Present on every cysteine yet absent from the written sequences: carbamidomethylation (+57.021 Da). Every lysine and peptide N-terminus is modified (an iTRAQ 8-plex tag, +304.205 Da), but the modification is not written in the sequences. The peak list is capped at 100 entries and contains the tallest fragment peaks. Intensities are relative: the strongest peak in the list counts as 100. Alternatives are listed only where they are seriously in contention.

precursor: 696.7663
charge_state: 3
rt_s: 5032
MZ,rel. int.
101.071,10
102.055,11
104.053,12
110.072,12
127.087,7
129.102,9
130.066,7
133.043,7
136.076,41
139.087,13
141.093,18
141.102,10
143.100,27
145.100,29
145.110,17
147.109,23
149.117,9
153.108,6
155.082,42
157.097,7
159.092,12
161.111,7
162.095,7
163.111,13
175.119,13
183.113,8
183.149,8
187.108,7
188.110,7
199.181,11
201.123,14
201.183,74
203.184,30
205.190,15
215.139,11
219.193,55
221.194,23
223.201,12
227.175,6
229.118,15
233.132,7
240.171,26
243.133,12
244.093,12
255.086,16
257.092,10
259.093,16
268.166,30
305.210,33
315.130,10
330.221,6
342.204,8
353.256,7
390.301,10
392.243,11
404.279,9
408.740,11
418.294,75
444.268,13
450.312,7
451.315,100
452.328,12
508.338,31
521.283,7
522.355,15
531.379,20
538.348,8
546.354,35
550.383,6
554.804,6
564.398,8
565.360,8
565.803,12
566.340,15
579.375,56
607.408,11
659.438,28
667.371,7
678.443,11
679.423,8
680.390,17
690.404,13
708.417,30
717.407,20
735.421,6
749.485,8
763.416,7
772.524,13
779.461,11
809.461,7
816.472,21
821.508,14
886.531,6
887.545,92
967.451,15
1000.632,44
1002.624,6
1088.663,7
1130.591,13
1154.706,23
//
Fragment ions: y_1 +K 451.315, y_2 +A 522.355, y_3 +G 579.375, y_4 +E 708.417, y_5 +I 821.508, y_8 +PGI 1088.663, b_1 +I 418.294, b_2 +Q 546.354, b_3 +L 659.438, b_4 +L 772.524, b_5 +D 887.545, b_6 +L 1000.632, b_8 +PG 1154.706, y_4-H2O 690.404, a_1 390.301, int LPG 268.166, int LLD 342.204, imm. Q 101.071, imm. E 102.055, cleaved tag 305.210
Match: IQLLDLPGIIEGAK - very strong, 99%
Molecular formula: C82[13C]14H166N22[15N]2O26 | Precursor error: -2.1 ppm | Explained intensity: 37% | Cleavages seen: 12 of 13 | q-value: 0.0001 | Protein match: Developmentally-regulated GTP-binding protein 1 (DRG1, Q9Y295) | Location: 113-126 | Stretches of unproven order: P7-G8

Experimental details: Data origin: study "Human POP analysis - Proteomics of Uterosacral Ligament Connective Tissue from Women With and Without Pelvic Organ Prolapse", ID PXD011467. Origin (species): Homo sapiens. Tissue ground in liquid nitrogen, extracted in SDS/DTT/Tris buffer at 95 °C with sonication, tryptic digestion, iTRAQ labelling, LC-MS/MS on a Q Exactive. Conditions of this sample: material: uterosacral ligament connective tissue. Digestion was done with trypsin. Data were collected on Q Exactive.